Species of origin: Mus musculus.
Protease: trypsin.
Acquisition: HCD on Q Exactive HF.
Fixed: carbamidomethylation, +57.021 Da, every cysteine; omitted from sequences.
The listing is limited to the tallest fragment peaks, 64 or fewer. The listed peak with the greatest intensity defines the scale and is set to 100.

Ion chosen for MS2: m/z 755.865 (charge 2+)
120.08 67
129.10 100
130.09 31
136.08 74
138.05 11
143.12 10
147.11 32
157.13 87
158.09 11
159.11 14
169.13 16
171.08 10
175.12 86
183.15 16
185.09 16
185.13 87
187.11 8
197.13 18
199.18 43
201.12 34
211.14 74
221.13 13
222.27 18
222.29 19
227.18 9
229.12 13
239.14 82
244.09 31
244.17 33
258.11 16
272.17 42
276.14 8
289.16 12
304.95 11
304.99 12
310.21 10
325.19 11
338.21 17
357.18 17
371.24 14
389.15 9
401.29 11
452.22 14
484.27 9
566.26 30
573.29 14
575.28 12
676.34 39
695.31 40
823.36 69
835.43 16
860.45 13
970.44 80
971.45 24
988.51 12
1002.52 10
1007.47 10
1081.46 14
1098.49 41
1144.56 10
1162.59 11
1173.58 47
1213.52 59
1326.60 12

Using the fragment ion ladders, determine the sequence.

The neutral mass is 1509.715 Da for the 2+ precursor at m/z 755.865.

y series, C-terminal residue first, counted from water plus a proton (19.018):
y1 175.12: +156.10 = R
y2 289.16: +114.04 = N
y3 452.22: +163.06 = Y
y4 566.26: +114.04 = N
y5 695.31: +129.05 = E
y6 823.36: +128.05 = Q
y7 970.44: +147.08 = F
y8 1098.49: +128.05 = Q
y9 1213.52: +115.03 = D
y10 1326.60: +113.08 = L/I
Subtracting the last y ion from MH+: 184.12 = a gap that fits A + L/I (order open)

Combined: [184.12]LDQFQENYNR. These steps give only the mass of each gap. Read L as L or I.

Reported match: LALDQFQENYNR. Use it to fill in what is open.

LA accounts for the 184.12 gap (calc. 184.121).
Total: 1509.721 Da calculated, 1509.715 Da from the precursor.

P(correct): 0.99
Labelled peaks: 157.13 a2; 185.13 b2; 175.12 y1; 970.44 y7; 136.08 immonium Y; 823.36 y6; 120.08 immonium F; 1213.52 y9; 1098.49 y8; 695.31 y5; 201.12 internal-LD-CO; 244.09 internal-DQ; 566.26 y4; 357.18 internal-LDQ; 258.11 internal-QE; 452.22 y3; 1081.46 y8-NH3; 229.12 internal-LD; 289.16 y2; 1326.60 y10; 158.09 y1-NH3